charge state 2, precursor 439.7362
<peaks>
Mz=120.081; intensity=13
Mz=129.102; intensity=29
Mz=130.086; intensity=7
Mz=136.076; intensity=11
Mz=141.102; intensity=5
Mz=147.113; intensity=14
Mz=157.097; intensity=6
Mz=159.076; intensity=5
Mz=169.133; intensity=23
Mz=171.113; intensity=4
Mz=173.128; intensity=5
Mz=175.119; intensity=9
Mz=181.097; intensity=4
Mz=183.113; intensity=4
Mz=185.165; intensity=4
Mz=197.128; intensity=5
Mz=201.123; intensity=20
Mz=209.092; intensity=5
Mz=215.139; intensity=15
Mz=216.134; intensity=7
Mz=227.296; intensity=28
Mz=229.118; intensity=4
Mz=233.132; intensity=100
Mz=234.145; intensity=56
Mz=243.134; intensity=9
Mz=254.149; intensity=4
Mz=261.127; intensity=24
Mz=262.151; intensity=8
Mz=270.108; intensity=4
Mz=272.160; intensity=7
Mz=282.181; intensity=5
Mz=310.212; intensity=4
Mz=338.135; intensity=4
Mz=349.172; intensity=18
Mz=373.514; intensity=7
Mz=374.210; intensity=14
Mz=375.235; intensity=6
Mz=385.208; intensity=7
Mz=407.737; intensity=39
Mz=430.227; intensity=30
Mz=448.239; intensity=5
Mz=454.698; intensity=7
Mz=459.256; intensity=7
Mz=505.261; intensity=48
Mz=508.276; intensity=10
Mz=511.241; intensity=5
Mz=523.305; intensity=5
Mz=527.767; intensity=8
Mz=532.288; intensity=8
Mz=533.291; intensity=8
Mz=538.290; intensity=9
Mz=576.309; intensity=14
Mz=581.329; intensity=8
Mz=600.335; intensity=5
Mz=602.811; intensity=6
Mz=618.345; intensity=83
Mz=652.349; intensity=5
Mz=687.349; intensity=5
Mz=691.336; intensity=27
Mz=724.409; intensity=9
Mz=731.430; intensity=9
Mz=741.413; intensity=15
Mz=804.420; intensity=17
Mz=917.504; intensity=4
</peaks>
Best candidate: M(ox)ILGVDSK
Reliability: 99%
PTMs: oxidation on M1
Elemental formula: C37H67N9O13S
Monoisotopic mass: 877.4579 Da
Mass error: -0.1 ppm
Share of listed intensity explained: 58%
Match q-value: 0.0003
Organism: Homo sapiens
Measured neutral mass: 877.458 Da
Fragment ions: y1-H2O at 129.102; y1-NH3 at 130.086; y1 at 147.113; int GV at 157.097; int LG at 171.113; b2-CH4SO at 197.128; y2-H2O at 216.134; a2 at 233.132; y2 at 234.145; b2 at 261.127; b3-CH4SO at 310.212; y3 at 349.172; b3 at 374.210; int LGVD at 385.208; prec-CH4SO^2 at 407.737; y4-H2O at 430.227; y4 at 448.239; y5 at 505.261; b6-CH4SO at 581.329; y6-H2O at 600.335; y6 at 618.345; y7 at 731.430

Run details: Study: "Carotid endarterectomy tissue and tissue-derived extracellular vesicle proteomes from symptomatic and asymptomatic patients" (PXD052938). In terms of species, the sample is from Homo sapiens. The digestion used trypsin. The peptide ions were fragmented by HCD; the mass spectrometer was Orbitrap Exploris 480.